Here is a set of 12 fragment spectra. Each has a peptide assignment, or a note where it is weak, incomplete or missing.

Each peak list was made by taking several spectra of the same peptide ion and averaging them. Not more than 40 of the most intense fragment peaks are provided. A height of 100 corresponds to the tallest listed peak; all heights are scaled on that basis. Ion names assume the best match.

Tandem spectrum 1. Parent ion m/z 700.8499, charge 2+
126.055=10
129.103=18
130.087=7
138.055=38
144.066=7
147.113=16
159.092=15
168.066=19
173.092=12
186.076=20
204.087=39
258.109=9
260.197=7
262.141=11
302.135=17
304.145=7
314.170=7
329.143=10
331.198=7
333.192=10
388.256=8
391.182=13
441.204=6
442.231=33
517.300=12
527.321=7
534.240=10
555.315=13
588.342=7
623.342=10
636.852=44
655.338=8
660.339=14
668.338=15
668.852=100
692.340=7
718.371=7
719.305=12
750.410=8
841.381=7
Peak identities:
147.113	y1 +K
333.192	y2 +W
304.145	b2 +M[Oxidation]R
441.204	b3 +H
750.410	b6 +PLV
129.103	y1-H2O
130.087	y1-NH3
668.852	parent-CH4SO++
692.340	parent-NH3++
159.092	imm(W)
Top candidate: M[Oxidation]RHPLVM[Oxidation]GNWK (90%)

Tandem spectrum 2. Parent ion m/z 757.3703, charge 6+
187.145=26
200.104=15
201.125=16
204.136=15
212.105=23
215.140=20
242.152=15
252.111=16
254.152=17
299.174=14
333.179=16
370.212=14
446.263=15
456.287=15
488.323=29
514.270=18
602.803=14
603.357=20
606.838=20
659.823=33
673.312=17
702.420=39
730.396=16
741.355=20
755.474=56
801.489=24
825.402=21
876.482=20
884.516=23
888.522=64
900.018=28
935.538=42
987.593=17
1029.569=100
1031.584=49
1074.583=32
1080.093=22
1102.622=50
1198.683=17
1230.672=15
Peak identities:
204.136	y2 +GK
673.312	y7
252.111	b2 +NH
602.803	b11++
659.823	b12++ +N
741.355	b13++ +Y
825.402	b15++ +PA
Top candidate: NHGLSPRDPVMNYPAMAQDLVDTLDAQQIDKATFIGHSMGGK (60%)

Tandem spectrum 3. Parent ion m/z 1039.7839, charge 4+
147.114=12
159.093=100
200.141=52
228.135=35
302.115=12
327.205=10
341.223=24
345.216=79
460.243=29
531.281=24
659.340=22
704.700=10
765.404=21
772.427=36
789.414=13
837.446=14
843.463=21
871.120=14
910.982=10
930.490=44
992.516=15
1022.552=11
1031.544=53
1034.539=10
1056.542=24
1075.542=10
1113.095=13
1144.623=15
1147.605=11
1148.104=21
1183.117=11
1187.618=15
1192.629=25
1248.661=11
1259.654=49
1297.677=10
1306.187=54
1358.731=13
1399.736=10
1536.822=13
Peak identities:
147.114	y1 +K
345.216	y3 +PT
460.243	y4 +D
531.281	y5 +A
659.340	y6 +Q
772.427	y7 +L
843.463	y8 +A
930.490	y9 +S
1031.544	y10 +T
1144.623	y11 +I
1259.654	y12 +D
1358.731	y13 +V
1022.552	y19++
228.135	b2 +NI
341.223	b3 +I
1187.618	b11
1536.822	b14 +HIV
837.446	b15++ +H
910.982	b16++ +F
992.516	b17++ +Y
1192.629	b21++
1399.736	b24++ +LDW
327.205	y3-H2O
1148.104	b20-H2O++
1297.677	b23-H2O++
200.141	a2
302.115	internal-DW
159.093	imm(W)
Top candidate: NIILAAHTTHDHIVHFYQ[Deamidated]LSALDWVDITSALQADPTK (99%)

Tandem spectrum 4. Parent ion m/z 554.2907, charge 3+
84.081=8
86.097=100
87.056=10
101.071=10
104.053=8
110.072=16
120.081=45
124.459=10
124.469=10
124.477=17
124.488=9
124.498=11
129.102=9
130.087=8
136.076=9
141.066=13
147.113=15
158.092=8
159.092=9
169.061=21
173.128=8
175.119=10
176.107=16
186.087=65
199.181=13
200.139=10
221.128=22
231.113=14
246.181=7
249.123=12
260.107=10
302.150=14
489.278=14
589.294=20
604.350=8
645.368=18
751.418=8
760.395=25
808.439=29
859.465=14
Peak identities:
175.119	y1 +R
589.294	y5
158.092	y1-NH3
86.097	imm(L/I)
87.056	imm(N)
104.053	imm(M)
Top candidate: MTAELLVNVTPSETR (60%)

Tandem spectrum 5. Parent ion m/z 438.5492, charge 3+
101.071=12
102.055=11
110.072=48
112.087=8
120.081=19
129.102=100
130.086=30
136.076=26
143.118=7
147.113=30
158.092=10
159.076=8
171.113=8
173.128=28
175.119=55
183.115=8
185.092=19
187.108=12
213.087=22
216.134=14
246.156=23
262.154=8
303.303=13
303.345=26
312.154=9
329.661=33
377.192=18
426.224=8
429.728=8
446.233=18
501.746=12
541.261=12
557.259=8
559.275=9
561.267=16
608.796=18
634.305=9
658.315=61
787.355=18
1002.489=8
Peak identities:
175.119	y1 +R
246.156	y2 +A
446.233	y4 +AE
561.267	y5 +D
658.315	y6 +P
329.661	y6++
787.355	y7 +E
1002.489	y9 +SK
501.746	y9++
608.796	y11++ +DV
213.087	b2 +PD
312.154	b3 +V
377.192	b7++
158.092	y1-NH3
185.092	a2
187.108	internal-VS
216.134	internal-SK
102.055	imm(E)
112.087	imm(R-NH3)
Top candidate: PDVSKEPDAEAR (99%)

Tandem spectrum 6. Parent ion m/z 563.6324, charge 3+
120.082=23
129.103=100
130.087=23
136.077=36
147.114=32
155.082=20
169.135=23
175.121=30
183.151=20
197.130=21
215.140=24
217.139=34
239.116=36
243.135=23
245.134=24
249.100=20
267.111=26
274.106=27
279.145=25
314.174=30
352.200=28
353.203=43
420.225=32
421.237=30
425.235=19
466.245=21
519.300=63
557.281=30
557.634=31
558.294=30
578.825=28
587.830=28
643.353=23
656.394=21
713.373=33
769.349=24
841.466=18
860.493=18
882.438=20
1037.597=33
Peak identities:
175.121	y1 +R
420.225	y4 +TGS
557.281	y5 +H
279.145	y5++
713.373	y7 +GV
841.466	y8 +K
421.237	y8++
1037.597	y10 +PV
519.300	y10++
587.830	y11++ +H
274.106	b3 +N[Deamidated]GT
578.825	y11-H2O++
643.353	y12-NH3++
558.294	b11-NH3++
557.634	parent-H2O+++
169.135	internal-PV-CO
197.130	internal-PV
215.140	internal-TL
239.116	internal-HT
Top candidate: N[Deamidated]GTLQHPVKGVHTGSR (99%)

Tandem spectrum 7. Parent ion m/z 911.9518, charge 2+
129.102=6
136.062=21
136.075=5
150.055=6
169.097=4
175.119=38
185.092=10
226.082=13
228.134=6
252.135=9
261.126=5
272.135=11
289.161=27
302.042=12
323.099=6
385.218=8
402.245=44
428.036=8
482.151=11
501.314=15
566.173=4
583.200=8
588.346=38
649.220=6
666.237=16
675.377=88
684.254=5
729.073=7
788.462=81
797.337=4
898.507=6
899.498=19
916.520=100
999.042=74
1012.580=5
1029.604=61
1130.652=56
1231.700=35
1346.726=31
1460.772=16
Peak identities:
175.119	y1 +R
289.161	y2 +N
402.245	y3 +L
501.314	y4 +V
588.346	y5 +S
675.377	y6 +S
788.462	y7 +L
916.520	y8 +Q
1029.604	y9 +L
1130.652	y10 +T
1231.700	y11 +T
1346.726	y12 +D
1460.772	y13 +N
272.135	y2-NH3
385.218	y3-NH3
898.507	y8-H2O
899.498	y8-NH3
1012.580	y9-NH3
185.092	b2-CH4SO
228.134	internal-LN
Top candidate: M[Oxidation]TNNDTTLQLSSVLNR (99%)

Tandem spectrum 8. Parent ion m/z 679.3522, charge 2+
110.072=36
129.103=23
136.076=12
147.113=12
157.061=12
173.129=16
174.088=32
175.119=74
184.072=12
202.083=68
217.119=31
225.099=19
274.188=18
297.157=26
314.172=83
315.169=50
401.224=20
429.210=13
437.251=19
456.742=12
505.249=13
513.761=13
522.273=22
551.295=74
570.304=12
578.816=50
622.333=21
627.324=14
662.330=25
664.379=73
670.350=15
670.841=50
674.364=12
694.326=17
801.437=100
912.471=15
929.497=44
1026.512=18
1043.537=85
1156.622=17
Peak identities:
175.119	y1 +R
274.188	y2 +V
437.251	y3 +Y
551.295	y4 +N
664.379	y5 +I
801.437	y6 +H
401.224	y6++
929.497	y7 +Q
1043.537	y8 +N
522.273	y8++
1156.622	y9 +L
578.816	y9++
622.333	y10++ +S
202.083	b2 +NS
315.169	b3 +L
429.210	b4 +N
694.326	b6 +QH
912.471	y7-NH3
456.742	y7-NH3++
1026.512	y8-NH3
513.761	y8-NH3++
570.304	y9-NH3++
184.072	b2-H2O
297.157	b3-H2O
174.088	a2
670.350	parent-H2O++
670.841	parent-NH3++
110.072	imm(H)
136.076	imm(Y)
Top candidate: NSLNQHINYVR (99%)

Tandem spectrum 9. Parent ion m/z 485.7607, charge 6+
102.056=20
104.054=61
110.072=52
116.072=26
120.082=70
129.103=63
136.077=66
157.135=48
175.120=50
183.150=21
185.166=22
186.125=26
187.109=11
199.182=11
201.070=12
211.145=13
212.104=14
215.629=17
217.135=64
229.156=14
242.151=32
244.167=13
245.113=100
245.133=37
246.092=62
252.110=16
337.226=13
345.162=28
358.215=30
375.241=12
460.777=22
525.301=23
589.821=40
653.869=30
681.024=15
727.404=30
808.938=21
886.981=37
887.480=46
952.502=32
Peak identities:
175.120	y1 +R
460.777	y7++
525.301	y8++ +E
589.821	y9++ +E
653.869	y10++ +K
727.404	y11++ +F
808.938	y12++ +Y
886.981	y14++ +GV
952.502	y15++ +M
681.024	y16+++ +H
246.092	b2 +MN
345.162	b3 +V
183.150	internal-PI-CO
211.145	internal-PI
252.110	internal-NH
102.056	imm(E)
104.054	imm(M)
110.072	imm(H)
120.082	imm(F)
136.077	imm(Y)
887.480	y14++ isotope
Top candidate: MNVIAILNHMGVYFKEEPIRELHR (99%)

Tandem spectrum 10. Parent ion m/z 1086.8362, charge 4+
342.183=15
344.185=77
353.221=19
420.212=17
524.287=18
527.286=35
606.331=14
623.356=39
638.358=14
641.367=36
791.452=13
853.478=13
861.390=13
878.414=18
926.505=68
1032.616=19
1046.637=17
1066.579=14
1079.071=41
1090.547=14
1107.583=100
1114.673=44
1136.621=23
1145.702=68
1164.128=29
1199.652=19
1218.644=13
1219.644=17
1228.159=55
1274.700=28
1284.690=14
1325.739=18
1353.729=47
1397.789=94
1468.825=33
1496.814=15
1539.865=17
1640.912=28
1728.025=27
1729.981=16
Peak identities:
420.212	y4
1090.547	y11
1218.644	y12 +K
1079.071	y22++
1107.583	y23++ +G
1164.128	y24++ +L
1199.652	y25++ +A
1228.159	y26++ +G
1284.690	y27++ +L
342.183	b4
641.367	b7 +VTV
1353.729	b15
1219.644	y26-NH3++
524.287	b6-H2O
623.356	b7-H2O
1325.739	a15
353.221	internal-PIAA
Top candidate: NGLGVTVPGTGMVGLPIAAALGALGGNANAGLEVLKDATAQAISDAK (90%)

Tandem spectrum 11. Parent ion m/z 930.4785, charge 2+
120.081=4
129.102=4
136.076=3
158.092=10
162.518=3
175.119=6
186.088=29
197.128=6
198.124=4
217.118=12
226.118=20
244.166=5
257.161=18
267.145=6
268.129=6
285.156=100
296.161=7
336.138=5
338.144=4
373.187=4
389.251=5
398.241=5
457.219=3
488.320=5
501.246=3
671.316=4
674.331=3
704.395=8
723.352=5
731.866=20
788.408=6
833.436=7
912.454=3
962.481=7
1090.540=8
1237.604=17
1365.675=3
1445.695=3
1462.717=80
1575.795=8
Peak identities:
175.119	y1 +R
389.251	y3 +TI
488.320	y4 +V
704.395	y6 +SE
833.436	y7 +E
962.481	y8 +E
1090.540	y9 +Q
1237.604	y10 +F
1365.675	y11 +Q
1462.717	y12 +P
731.866	y12++
1575.795	y13 +I
788.408	y13++
186.088	b2 +NA
285.156	b3 +V
398.241	b4 +I
674.331	y11-H2O++
1445.695	y12-NH3
723.352	y12-NH3++
267.145	b3-H2O
268.129	b3-NH3
158.092	a2
257.161	a3
198.124	internal-PQ-CO
226.118	internal-PQ
373.187	internal-PQF
501.246	internal-PQFQ
120.081	imm(F)
Top candidate: NAVIPQFQEESEVTIR (99%)

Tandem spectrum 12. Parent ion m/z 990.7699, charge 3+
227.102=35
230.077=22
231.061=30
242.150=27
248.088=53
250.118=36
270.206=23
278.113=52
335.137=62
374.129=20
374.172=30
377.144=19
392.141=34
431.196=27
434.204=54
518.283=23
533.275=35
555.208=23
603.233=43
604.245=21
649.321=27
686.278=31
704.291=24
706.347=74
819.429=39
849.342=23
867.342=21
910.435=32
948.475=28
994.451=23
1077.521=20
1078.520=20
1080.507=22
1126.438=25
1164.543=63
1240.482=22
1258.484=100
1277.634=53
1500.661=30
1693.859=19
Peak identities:
248.088	y2 +DN
392.141	y4 +GS
555.208	y5 +Y
1258.484	y12
278.113	b2 +NY
335.137	b3 +G
434.204	b4 +V
533.275	b5 +V
910.435	b8 +YDV
1500.661	b13
230.077	y2-H2O
231.061	y2-NH3
374.129	y4-H2O
1240.482	y12-H2O
994.451	b9-NH3
1080.507	b10-H2O
250.118	a2
227.102	internal-PE
374.172	internal-PEF
377.144	internal-FGGD
431.196	internal-PEFG
603.233	internal-PEFGGD
604.245	internal-PEFGGD isotope
Top candidate: NYGVVYDVTSWTDVLPEFGGDTYGSDN (90%)

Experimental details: The sample analysed here came from Escherichia coli. Fragmentation | HCD.